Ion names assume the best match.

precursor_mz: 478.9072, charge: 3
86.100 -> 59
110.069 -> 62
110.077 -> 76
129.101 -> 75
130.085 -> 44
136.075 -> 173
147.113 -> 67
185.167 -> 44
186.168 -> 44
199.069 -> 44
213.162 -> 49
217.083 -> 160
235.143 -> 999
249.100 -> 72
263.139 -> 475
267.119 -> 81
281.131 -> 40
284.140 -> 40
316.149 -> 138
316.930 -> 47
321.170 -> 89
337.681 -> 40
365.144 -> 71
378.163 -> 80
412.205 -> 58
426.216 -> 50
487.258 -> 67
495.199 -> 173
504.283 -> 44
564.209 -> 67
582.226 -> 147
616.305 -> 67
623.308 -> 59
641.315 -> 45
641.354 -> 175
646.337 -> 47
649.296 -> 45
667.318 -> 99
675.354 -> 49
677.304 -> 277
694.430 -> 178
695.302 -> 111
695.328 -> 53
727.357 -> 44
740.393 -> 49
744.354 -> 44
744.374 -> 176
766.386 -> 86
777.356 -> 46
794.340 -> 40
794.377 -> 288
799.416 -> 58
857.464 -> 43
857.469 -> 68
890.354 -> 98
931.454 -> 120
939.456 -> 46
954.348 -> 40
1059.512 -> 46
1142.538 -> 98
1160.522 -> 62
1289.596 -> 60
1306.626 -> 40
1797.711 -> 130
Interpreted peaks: 147.113 is y1 +K | 504.283 is y4 +QTQ | 321.170 is y5++ +H | 740.393 is y6 +V | 495.199 is b4 | 582.226 is b5 +S | 695.302 is b6 +L | 794.377 is b7 +V | 931.454 is b8 +H | 1059.512 is b9 +Q | 1160.522 is b10 +T | 129.101 is y1-H2O | 130.085 is y1-NH3 | 487.258 is y4-NH3 | 623.308 is y11-H2O++ | 564.209 is b5-H2O | 677.304 is b6-H2O | 777.356 is b7-NH3 | 1142.538 is b10-H2O | 281.131 is a2 | 667.318 is a6 | 766.386 is a7 | 316.149 is DSL internal | 110.069 is imm(H)
Putative peptide: [Carbamidomethyl]-NHADSLVHQTQK 0.60; or NH[Carbamidomethyl]ADSLVHQTQK 0.10
Precursor neutral mass: 1433.700 Da

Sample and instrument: Recorded for this sample: organism: Helicobacter pylori. The sample was digested using trypsin.